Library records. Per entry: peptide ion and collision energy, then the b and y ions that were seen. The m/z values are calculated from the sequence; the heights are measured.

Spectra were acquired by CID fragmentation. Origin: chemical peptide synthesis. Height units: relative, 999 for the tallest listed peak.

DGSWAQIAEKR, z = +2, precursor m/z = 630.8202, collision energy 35
260.088 -- 20 (b3)
303.214 -- 270 (y2)
372.722 -- 10 (y6^2)
408.240 -- 40 (y7^2)
432.257 -- 100 (y3)
446.167 -- 40 (b4)
501.280 -- 200 (y8^2)
503.294 -- 290 (y4)
517.204 -- 100 (b5)
543.764 -- 50 (b10^2)
544.796 -- 130 (y9^2)
573.307 -- 999 (y10^2)
616.378 -- 290 (y5)
645.263 -- 40 (b6)
744.436 -- 380 (y6)
758.347 -- 60 (b7)
815.473 -- 420 (y7)
829.384 -- 40 (b8)
958.427 -- 80 (b9)
1001.553 -- 70 (y8)
1086.521 -- 30 (b10)

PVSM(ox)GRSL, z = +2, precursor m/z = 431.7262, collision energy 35
197.128 -- 270 (b2)
219.134 -- 20 (y2)
284.160 -- 40 (b3)
322.663 -- 30 (b6^2)
333.666 -- 40 (y6^2)
366.179 -- 40 (b7^2)
375.235 -- 170 (y3)
383.200 -- 20 (y7^2)
579.292 -- 60 (y5)
666.324 -- 999 (y6)
765.392 -- 90 (y7)

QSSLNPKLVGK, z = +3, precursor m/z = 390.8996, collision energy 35
321.221 -- 599 (y6^2)
378.242 -- 999 (y7^2)
416.214 -- 200 (b4)
434.748 -- 150 (b8^2)
478.300 -- 400 (y9^2)
512.793 -- 400 (b10^2)
521.816 -- 100 (y10^2)

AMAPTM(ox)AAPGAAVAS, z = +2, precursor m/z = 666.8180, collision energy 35
203.085 -- 15 (b2)
274.122 -- 31 (b3)
276.155 -- 31 (y3)
347.193 -- 31 (y4)
418.230 -- 31 (y5)
472.222 -- 31 (b5)
572.304 -- 861 (y7)
619.258 -- 92 (b6)
643.341 -- 138 (y8)
690.295 -- 138 (b7)
714.378 -- 61 (y9)
761.332 -- 999 (b8)
861.413 -- 31 (y10)
986.443 -- 123 (b11)
1057.480 -- 169 (b12)
1059.514 -- 138 (y12)
1156.549 -- 92 (b13)

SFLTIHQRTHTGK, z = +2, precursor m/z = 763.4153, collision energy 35
235.108 -- 38 (b2)
305.182 -- 94 (y3)
442.241 -- 38 (y4)
449.239 -- 57 (b4)
482.757 -- 57 (y8^2)
539.299 -- 57 (y9^2)
543.289 -- 57 (y5)
562.324 -- 19 (b5)
589.823 -- 113 (y10^2)
611.328 -- 75 (b10^2)
646.365 -- 94 (y11^2)
661.852 -- 132 (b11^2)
690.363 -- 189 (b12^2)
699.382 -- 999 (b6)
719.899 -- 57 (y12^2)
827.448 -- 302 (y7)
964.507 -- 415 (y8)
983.542 -- 75 (b8)
1077.591 -- 75 (y9)
1084.590 -- 75 (b9)
1178.639 -- 57 (y10)
1221.649 -- 151 (b10)

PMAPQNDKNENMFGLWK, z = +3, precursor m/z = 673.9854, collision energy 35
229.101 -- 80 (b2)
300.138 -- 110 (b3)
333.192 -- 30 (y2)
503.298 -- 30 (y4)
525.249 -- 40 (b5)
563.253 -- 40 (b10^2)
620.275 -- 10 (b11^2)
633.819 -- 30 (y10^2)
639.292 -- 30 (b6)
650.366 -- 50 (y5)
748.354 -- 30 (y12^2)
754.319 -- 30 (b7)
781.407 -- 50 (y6)
787.840 -- 10 (b14^2)
812.383 -- 50 (y13^2)
844.382 -- 30 (b15^2)
860.909 -- 949 (y14^2)
882.414 -- 20 (b8)
895.449 -- 80 (y7)
896.428 -- 999 (y15^2)
937.422 -- 20 (b16^2)
961.948 -- 190 (y16^2)
1024.492 -- 20 (y8)
1138.535 -- 40 (y9)
1266.630 -- 10 (y10)

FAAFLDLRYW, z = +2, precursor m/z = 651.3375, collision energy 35
205.097 -- 90 (y1)
219.113 -- 200 (b2)
290.150 -- 280 (b3)
368.160 -- 470 (y2)
433.232 -- 20 (y6^2)
437.218 -- 180 (b4)
467.761 -- 60 (b8^2)
506.766 -- 60 (y7^2)
524.262 -- 390 (y3)
542.285 -- 230 (y8^2)
549.293 -- 90 (b9^2)
550.302 -- 360 (b5)
577.803 -- 110 (y9^2)
637.346 -- 370 (y4)
665.329 -- 110 (b6)
752.373 -- 999 (y5)
778.413 -- 170 (b7)
865.457 -- 869 (y6)
934.515 -- 799 (b8)
1012.525 -- 450 (y7)
1083.562 -- 470 (y8)
1097.578 -- 559 (b9)
1154.599 -- 20 (y9)